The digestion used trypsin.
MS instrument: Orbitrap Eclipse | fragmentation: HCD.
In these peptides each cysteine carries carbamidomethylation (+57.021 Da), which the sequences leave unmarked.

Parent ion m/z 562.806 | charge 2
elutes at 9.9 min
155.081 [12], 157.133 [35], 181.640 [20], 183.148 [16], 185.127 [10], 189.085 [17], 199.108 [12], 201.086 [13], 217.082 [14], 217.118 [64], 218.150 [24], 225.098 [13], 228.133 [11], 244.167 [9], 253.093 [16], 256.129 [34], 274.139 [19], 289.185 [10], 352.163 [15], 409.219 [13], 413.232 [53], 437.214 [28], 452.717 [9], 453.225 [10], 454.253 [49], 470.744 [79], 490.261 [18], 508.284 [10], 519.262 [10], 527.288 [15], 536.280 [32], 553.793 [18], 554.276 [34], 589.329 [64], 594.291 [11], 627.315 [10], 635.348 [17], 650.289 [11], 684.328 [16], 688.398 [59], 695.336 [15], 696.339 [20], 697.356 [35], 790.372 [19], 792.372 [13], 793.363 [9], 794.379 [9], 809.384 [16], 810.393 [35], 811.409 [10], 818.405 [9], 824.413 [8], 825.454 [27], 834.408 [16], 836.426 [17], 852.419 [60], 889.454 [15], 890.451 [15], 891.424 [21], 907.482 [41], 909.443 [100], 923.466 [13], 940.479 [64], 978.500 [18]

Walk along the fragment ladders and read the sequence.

Neutral mass 1123.597 Da (precursor m/z 562.806, 2+).

With water plus a proton (19.018) as the starting point, the y ladder from the C-terminus reads:
y2 218.150: +199.132 = a gap consistent with A + K
y3 289.185: +71.035 = A
y5 490.261: +201.076 = a gap consistent with N + S
y6 589.329: +99.068 = V
y7 688.398: +99.069 = V
y8 825.454: +137.056 = H
y9 940.479: +115.025 = D
Delta (MH+ - last y): 184.13 = a gap consistent with A + L/I

b-ion series, N-terminus onward, starting at 1.007 (a proton):
b2 185.127: +184.120 = a gap consistent with A + L/I
b4 437.214: +252.087 = a gap consistent with D + H
b5 536.280: +99.066 = V
b6 635.348: +99.068 = V
b8 836.426: +201.078 = a gap consistent with N + S
b10 978.500: +142.074 = tentatively A + A
Mass difference, last b ion to MH+ minus H2O: 128.09 = K

From b 978.500, y 218.150 and the neutral mass: 71.04 = A

Sequence with mass gaps: [gap 184.120]DHVV[gap 201.078]AAK.

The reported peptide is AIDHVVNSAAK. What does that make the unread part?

AI weighs 184.121, for the gap of 184.120.
NS weighs 201.075, for the gap of 201.078.
Its calculated mass is 1123.599 Da, and the precursor gives 1123.597.

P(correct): 99%
Peak annotations:
y2: 218.150
y3: 289.185
y5: 490.261
y6: 589.329
y7: 688.398
y8: 825.454
y8 2+: 413.232
y9: 940.479
y9 2+: 470.744
y10 2+: 527.288
b2: 185.127
b4: 437.214
b5: 536.280
b6: 635.348
b8: 836.426
b10: 978.500
y9-NH3: 923.466
b8-H2O: 818.405
b9-H2O: 889.454
a2: 157.133
a4: 409.219
a5: 508.284
prec-H2O 2+: 553.793
int DH-CO: 225.098
int DH: 253.093
int DHV: 352.163
b9-H2O isotope: 890.451